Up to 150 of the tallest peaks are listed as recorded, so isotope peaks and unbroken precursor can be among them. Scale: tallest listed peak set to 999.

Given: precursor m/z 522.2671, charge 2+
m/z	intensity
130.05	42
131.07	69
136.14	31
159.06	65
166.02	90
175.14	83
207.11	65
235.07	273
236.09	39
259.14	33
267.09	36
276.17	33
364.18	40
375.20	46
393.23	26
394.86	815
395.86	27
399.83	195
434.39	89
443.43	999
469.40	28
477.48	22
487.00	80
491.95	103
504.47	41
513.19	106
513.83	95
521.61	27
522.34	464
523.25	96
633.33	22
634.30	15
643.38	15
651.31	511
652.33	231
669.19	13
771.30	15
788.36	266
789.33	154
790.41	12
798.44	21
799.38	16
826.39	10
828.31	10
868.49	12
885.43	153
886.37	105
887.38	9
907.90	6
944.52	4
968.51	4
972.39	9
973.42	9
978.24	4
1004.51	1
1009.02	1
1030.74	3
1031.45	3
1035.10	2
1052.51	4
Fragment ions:
- 131.07: a2
- 159.06: b2
- 175.14: y1
- 259.14: y2-NH3
- 276.17: y2
- 393.23: b4
- 394.86: y6++
- 434.39: y7-H2O++
- 443.43: y7++
- 487.00: y8++
- 513.19: parent-H2O++
- 633.33: y5-H2O
- 651.31: y5
- 652.33: y5 13C
- 788.36: y6
- 789.33: y6 13C
- 885.43: y7
- 886.37: y7 13C
Peptide: ASPHEFVTR
Match probability: 99%
Elemental formula: C46H70N14O14
Precursor mass error: +0.1 ppm
Explained intensity: 66%
Backbone bonds with an ion: 6 of 8
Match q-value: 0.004
Species: Xenopus laevis
Peptide ends: one end was not made by the enzyme
Residues the ladder does not order: E5-V7

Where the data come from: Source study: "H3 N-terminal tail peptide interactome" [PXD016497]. The origin of the sample is Xenopus laevis. Sample details: material: egg extract; extract: biotinylated H3.3 N-terminal tail peptide pull-down, streptavidin beads. The enzyme used for digestion was trypsin. Which instrument and fragmentation? Orbitrap Fusion and HCD. Fragment masses are of low resolution, good to about 0.5 m/z.